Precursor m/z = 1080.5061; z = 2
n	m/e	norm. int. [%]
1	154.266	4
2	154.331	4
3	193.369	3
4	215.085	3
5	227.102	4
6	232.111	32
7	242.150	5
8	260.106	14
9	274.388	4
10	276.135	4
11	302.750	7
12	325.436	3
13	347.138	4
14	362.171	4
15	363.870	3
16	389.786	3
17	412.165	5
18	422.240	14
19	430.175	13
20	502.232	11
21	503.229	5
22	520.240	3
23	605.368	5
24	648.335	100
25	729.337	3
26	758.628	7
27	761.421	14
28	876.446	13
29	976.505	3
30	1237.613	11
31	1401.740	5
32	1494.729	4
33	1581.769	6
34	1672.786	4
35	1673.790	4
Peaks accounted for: 422.240: y(3), 648.335: y(5), 761.421: y(6), 876.446: y(7), 1237.613: y(10), 1581.769: y(14), 260.106: b(2), 347.138: b(3), 430.175: b(4)-H2O, 232.111: a(2), 227.102: int(PE), 276.135: int(FQ), 362.171: int(DFV), 502.232: int(PEFQ)
Peptide call: C(cam)VSTMSSGIDFVDIPEFQK (confidence 0.99)
Modifications: carbamidomethylation on C1
Elemental formula: C94H146N22O32S2
Precursor mass error: +2.8 ppm
Matched intensity: 74%
Bonds covered: 8 of 18
Observed mass: 2158.998 Da

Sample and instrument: The sample under study is from Drosophila melanogaster. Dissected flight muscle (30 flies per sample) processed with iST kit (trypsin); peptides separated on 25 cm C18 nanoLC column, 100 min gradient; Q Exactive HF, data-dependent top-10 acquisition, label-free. Recorded for this sample: material: flight muscle. For digestion, trypsin was used. Which instrument and fragmentation? Q Exactive HF and HCD.